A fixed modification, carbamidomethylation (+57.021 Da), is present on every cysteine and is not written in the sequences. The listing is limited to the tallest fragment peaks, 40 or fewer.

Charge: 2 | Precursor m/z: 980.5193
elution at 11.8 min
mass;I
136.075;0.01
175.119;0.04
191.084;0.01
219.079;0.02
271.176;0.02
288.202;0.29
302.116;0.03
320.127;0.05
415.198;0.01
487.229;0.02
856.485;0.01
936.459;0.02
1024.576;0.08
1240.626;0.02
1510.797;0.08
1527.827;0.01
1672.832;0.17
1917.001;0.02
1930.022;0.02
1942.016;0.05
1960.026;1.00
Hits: {"SMTLPSYRPAPLVSGDLR": "90%"}
Calculated mass: 1959.0248 Da
Precursor error: -0.4 ppm
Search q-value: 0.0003
Neutral mass: 1959.024 Da
Residues the ladder does not order: S1-M2, P5-R8, P9-A10, P11-D16
Fragment ions:
136.075 → imm(Y)
175.119 → y1
191.084 → a2
219.079 → b2
271.176 → y2-NH3
288.202 → y2
302.116 → b3-H2O
320.127 → b3
415.198 → b4-H2O
856.485 → y8
936.459 → b8
1024.576 → y10
1510.797 → y14-NH3
1527.827 → y14
1672.832 → b16
1960.026 → parent

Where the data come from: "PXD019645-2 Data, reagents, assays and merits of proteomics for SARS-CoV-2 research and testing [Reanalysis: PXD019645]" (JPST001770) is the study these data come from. Cell line proteomes, deep-scale with peptide fractionation; LC-MS/MS on an Orbitrap Fusion Lumos; reanalysed with MaxQuant. Proteolytic enzyme: trypsin. For these measurements the instrument was Orbitrap Fusion Lumos.